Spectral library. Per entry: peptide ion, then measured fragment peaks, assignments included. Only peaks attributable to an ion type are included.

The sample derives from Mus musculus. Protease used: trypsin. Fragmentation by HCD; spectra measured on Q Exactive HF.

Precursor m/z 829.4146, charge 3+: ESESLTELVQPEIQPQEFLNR
(120.080 0.30) = imm(F)
(175.118 0.13) = y1
(197.127 0.08) = int(LT-H2O)
(199.071 0.12) = b2-H2O
(199.107 0.18) = int(PE-CO)
(201.122 0.19) = int(SL)
(215.138 0.08) = int(LT)
(217.080 0.10) = b2
(226.118 0.07) = int(QP)
(227.101 0.46) = int(PE)
(228.133 0.08) = int(VQ)
(231.096 0.08) = int(TE)
(242.148 0.07) = int(IQ)
(243.133 0.08) = int(EL)
(289.161 0.06) = y2
(328.112 0.06) = b3-H2O
(340.186 0.13) = int(PEI)
(344.178 0.08) = int(LTE)
(355.159 0.09) = int(QPE)
(415.144 0.08) = b4-H2O
(452.235 0.13) = y7²⁺
(468.245 0.14) = int(QPEI)
(528.227 0.06) = b5-H2O
(549.315 0.11) = y4
(629.276 0.08) = b6-H2O
(678.354 0.11) = y5
(740.874 0.07) = y12-H2O²⁺
(758.314 0.08) = b7-H2O
(776.330 0.07) = b7
(806.421 0.09) = y6
(871.402 0.08) = b8-H2O
(886.428 0.07) = y7-NH3
(889.407 0.08) = b8
(903.464 1.00) = y7
(1014.497 0.09) = y8-NH3
(1031.524 0.18) = y8
(1144.597 0.13) = y9
(1370.700 0.37) = y11
Estimated confidence: 99%

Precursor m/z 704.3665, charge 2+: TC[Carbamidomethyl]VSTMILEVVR
(175.118 0.43) = y1
(234.090 0.23) = a2
(262.084 0.88) = b2
(361.151 0.12) = b3
(373.254 0.12) = y3
(502.298 0.06) = y4
(615.377 0.22) = y5
(728.462 0.24) = y6
(859.503 0.26) = y7
(960.552 0.29) = y8
(1047.581 1.00) = y9
(1146.648 0.64) = y10
Estimated confidence: 99%

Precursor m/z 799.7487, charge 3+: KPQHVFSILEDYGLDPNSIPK
(120.080 0.43) = imm(F)
(129.102 0.35) = y1-H2O
(130.086 0.14) = y1-NH3
(136.075 0.83) = imm(Y)
(147.112 0.25) = y1
(171.112 0.11) = int(GL)
(173.128 0.46) = int(SI-CO)
(201.122 0.32) = int(SI)
(212.102 0.27) = int(PN)
(215.137 0.15) = int(LE-CO)
(226.154 0.23) = b2
(243.132 0.18) = int(LE)
(244.164 1.00) = y2
(281.124 0.22) = int(PNS-H2O)
(299.134 0.27) = int(PNS)
(358.159 0.25) = int(LED)
(403.716 0.29) = b7-H2O²⁺
(412.218 0.18) = int(PNSI)
(412.722 0.38) = b7²⁺
(414.160 0.11) = int(DPNS)
(460.258 0.27) = b8-H2O²⁺
(462.240 0.13) = y9-NH3²⁺
(469.265 0.25) = b8²⁺
(491.269 0.11) = b4
(525.806 0.20) = b9²⁺
(590.332 0.32) = b5
(647.843 0.22) = b11²⁺
(655.373 1.00) = y6
(737.409 0.15) = b6
(770.401 0.36) = y7
(806.433 0.19) = b7-H2O
(824.436 0.35) = b7
(883.481 0.14) = y8
(919.513 0.18) = b8-H2O
(920.500 0.11) = b8-NH3
(937.522 0.47) = b8
(940.504 0.49) = y9
(1050.611 0.18) = b9
(1103.568 0.14) = y10
(1218.599 0.17) = y11
(1294.669 0.20) = b11
(1347.636 0.14) = y12
Estimated confidence: 99%

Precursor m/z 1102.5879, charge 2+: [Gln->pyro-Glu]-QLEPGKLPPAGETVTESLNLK
(129.102 0.27) = y1-H2O
(130.086 0.03) = y1-NH3
(147.112 0.08) = y1
(155.081 0.04) = int(PG)
(186.123 0.11) = int(GK)
(228.132 0.03) = int(LN)
(260.194 0.03) = y2
(283.175 1.00) = int(PGK)
(357.216 0.03) = y3-NH3
(374.241 0.03) = y3
(396.258 0.22) = int(PGKL)
(452.216 0.03) = int(PPAGE)
(574.356 0.04) = y5
(636.332 0.02) = b6
(721.423 0.10) = a7
(728.387 0.08) = y14²⁺
(731.407 0.25) = b7-H2O
(749.415 0.46) = b7
(804.439 0.04) = y7
(1190.625 0.04) = y11
(1261.659 0.03) = y12
(1358.710 0.11) = y13
(1437.764 0.04) = y14-H2O
(1438.735 0.03) = y14-NH3
(1455.763 0.89) = y14
(1568.826 0.10) = y15
Estimated confidence: 98%

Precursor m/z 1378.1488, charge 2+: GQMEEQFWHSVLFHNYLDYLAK
(129.102 0.38) = y1-H2O
(147.113 0.48) = y1
(159.091 0.37) = imm(W)
(186.086 0.60) = b2
(218.149 0.70) = y2
(261.089 0.16) = int(ME)
(331.233 0.35) = y3
(390.131 0.15) = int(MEE)
(446.172 0.14) = b4
(494.297 1.00) = y4
(609.323 0.49) = y5
(722.414 0.14) = y6
(999.506 0.38) = y8
(1018.499 0.14) = y16-NH3²⁺
(1131.523 0.14) = b18²⁺
(1136.560 0.47) = y9
(1173.474 0.46) = b9
(1213.024 0.31) = b19²⁺
(1260.509 0.14) = b10
(1269.592 0.31) = b20²⁺
(1283.628 0.35) = y10
(1359.571 0.34) = b11
(1396.714 0.41) = y11
(1472.659 0.38) = b12
(1582.806 0.43) = y13
(1619.715 0.34) = b13
(1719.863 0.38) = y14
(1905.961 0.15) = y15
(2053.002 0.31) = y16
Estimated confidence: 99%